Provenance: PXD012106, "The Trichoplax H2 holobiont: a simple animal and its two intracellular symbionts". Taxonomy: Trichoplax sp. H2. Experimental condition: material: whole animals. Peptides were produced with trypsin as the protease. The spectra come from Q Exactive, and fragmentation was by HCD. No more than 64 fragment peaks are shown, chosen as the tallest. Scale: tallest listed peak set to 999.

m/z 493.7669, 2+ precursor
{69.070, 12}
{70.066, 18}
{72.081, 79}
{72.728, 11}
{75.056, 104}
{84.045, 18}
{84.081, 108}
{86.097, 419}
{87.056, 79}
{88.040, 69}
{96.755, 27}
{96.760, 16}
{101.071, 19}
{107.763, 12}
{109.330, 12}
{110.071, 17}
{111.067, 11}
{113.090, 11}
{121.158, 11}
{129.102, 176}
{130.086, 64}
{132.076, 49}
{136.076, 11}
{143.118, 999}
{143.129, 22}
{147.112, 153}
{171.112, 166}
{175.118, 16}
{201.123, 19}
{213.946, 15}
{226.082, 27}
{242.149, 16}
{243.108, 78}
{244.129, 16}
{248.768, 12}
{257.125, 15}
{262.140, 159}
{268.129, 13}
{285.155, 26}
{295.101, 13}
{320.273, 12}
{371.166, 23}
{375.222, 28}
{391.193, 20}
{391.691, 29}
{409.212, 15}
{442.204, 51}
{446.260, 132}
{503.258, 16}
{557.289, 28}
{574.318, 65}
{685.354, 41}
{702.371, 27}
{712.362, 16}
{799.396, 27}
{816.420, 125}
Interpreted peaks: 84.05 imm Q-NH3 | 84.08 imm K-NH3 | 86.10 imm L/I | 87.06 imm N | 88.04 imm D | 101.07 imm Q | 129.10 y1-H2O | 130.09 y1-NH3 | 143.12 a2 | 147.11 y1 | 171.11 b2 | 243.11 internal NQ | 244.13 y2-H2O | 257.13 internal QQ | 262.14 y2 | 268.13 b3-NH3 | 285.16 b3 | 371.17 internal NQQ | 375.22 y3 | 442.20 internal NQQA | 446.26 y4 | 557.29 y5-NH3 | 574.32 y5 | 685.35 y6-NH3 | 702.37 y6 | 799.40 y7-NH3 | 816.42 y7
Candidates, best first: {"GINQQALDK": "very high, 99%"}
Modified residues: none
Elemental formula: C41H71N13O15
Explained intensity: 83%
Backbone bonds with an ion: 7 of 8
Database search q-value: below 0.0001
From protein: Uncharacterized protein (TRIADDRAFT_63905, B3RTI7)